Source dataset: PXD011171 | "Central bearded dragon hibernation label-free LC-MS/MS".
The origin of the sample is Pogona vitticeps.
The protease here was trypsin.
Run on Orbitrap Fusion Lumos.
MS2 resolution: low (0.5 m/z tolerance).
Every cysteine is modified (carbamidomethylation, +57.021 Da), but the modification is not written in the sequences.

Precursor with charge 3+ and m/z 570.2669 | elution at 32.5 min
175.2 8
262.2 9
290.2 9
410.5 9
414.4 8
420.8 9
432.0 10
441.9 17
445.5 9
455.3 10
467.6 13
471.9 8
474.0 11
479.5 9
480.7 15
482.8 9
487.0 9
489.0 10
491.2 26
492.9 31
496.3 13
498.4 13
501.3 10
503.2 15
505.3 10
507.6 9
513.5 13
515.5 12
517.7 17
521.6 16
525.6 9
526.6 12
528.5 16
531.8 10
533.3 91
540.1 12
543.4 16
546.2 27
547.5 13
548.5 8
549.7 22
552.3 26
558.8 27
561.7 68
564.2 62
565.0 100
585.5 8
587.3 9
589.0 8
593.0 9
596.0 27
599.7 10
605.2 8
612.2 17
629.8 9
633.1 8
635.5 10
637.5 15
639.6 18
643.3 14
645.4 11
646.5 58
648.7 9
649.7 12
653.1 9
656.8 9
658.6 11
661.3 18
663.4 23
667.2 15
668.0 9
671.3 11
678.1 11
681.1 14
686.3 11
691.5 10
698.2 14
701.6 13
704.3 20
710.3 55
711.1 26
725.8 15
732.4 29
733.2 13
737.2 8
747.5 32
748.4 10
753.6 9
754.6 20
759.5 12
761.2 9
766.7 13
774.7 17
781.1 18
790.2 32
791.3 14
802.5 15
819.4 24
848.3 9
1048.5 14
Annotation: 175.2 = y1 +R, 533.3 = y4 +PTC, 661.3 = y5 +K, 732.4 = y6 +A, 819.4 = y7 +S, 410.5 = y7^2, 503.2 = y8^2 +W, 596.0 = y10^2 +GQ, 646.5 = y11^2 +T, 710.3 = y12^2 +K, 704.3 = b6, 1048.5 = b9 +WSA, 589.0 = b10^2 +K, 501.3 = b4-H2O, 686.3 = b6-H2O, 637.5 = b11^2 or y11-H2O^2, 564.2 = parent-H2O^3
Call: CEKTGQWSAKPTCR
Estimated confidence: almost certain
Other contenders: none
Modifications: only the fixed ones; Formula: C70H113N23O23S2; Theoretical neutral mass: 1707.7821 Da; Share of listed intensity explained: 27%; Backbone bonds with an ion: 9 of 13; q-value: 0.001; Stretches of unproven order: C1-E2, G5-Q6, P11-C13